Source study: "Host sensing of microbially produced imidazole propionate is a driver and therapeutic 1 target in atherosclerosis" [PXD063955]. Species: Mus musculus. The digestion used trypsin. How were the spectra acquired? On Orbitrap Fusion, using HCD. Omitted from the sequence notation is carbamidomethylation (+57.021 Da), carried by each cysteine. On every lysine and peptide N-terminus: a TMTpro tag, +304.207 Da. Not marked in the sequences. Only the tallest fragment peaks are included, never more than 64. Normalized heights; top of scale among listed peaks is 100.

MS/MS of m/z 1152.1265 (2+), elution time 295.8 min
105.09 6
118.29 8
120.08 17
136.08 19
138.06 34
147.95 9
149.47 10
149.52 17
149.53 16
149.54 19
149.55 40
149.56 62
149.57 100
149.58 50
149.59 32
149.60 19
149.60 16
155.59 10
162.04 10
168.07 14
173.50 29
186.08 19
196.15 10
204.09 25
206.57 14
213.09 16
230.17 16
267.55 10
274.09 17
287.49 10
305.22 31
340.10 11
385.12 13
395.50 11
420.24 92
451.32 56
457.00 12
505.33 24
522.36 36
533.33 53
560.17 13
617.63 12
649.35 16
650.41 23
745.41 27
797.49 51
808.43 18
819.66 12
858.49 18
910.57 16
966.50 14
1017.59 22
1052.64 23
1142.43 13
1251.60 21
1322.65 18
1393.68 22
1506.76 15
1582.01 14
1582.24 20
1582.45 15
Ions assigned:
y1	451.32
y2	522.36
y3	650.41
y4	797.49
y5	910.57
y7	1052.64
b1	420.24
b2	533.33
b4	745.41
b5	858.49
b8	1251.60
b9	1322.65
b10	1393.68
b11	1506.76
a2	505.33
immonium F	120.08
immonium Y	136.08
intact tag	305.22
Possible identities:
#1 DIPDLYDDAAIFQAK | 99%
Modified residues: only the fixed ones
Molecular formula: C93[13C]14H165N19[15N]4O32
Calculated mass: 2302.2342 Da
Explained intensity: 40%
Backbone bonds with an ion: 11 of 14
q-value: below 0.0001
Taxon: Mus musculus